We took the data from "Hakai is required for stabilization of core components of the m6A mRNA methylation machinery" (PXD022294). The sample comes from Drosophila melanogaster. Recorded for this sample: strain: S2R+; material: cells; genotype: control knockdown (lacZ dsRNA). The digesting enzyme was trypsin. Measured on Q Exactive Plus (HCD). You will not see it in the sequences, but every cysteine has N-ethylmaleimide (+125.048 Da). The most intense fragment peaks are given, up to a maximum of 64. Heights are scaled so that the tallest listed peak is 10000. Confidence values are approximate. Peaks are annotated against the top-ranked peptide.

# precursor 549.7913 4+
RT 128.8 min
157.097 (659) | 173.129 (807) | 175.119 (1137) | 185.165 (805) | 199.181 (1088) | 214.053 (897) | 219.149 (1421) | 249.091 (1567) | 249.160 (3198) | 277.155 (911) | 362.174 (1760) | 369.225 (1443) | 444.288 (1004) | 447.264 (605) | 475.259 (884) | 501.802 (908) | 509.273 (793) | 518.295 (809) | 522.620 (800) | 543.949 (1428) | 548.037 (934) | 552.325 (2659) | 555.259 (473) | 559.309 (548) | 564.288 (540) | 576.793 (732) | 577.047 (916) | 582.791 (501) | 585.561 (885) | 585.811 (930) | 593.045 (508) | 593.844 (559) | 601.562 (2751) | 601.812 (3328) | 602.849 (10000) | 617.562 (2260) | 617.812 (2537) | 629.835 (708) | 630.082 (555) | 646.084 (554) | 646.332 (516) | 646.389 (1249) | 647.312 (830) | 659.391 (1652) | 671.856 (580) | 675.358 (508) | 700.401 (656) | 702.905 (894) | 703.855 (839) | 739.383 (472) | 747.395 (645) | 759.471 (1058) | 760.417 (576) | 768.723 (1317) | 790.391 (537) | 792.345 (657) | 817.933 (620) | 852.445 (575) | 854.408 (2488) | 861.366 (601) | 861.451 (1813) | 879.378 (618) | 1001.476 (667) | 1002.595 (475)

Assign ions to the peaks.
y1	175.119
y4	518.295
y5	646.389
y6	759.471
y7++	444.288
y8	1002.595
y8++	501.802
y9++	552.325
y10++	602.849
y11++	659.391
y12++	702.905
y13++	760.417
y14++	817.933
y15++	861.451
b2	249.091
b3	362.174
b4	475.259
b7	792.345
b8	879.378
y10-H2O++	593.844
y15-H2O++	852.445
b8-H2O	861.366
a4	447.264

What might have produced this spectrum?
1. TM(+15.99)LISDDSITTDKLKETIR (99%)

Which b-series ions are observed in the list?
b2, b3, b4, b7 and b8.

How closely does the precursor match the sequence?
Taking 549.7912 as the calculated m/z, the error equals +0.3 ppm.

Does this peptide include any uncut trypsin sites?
2 in total, after K13 and K15.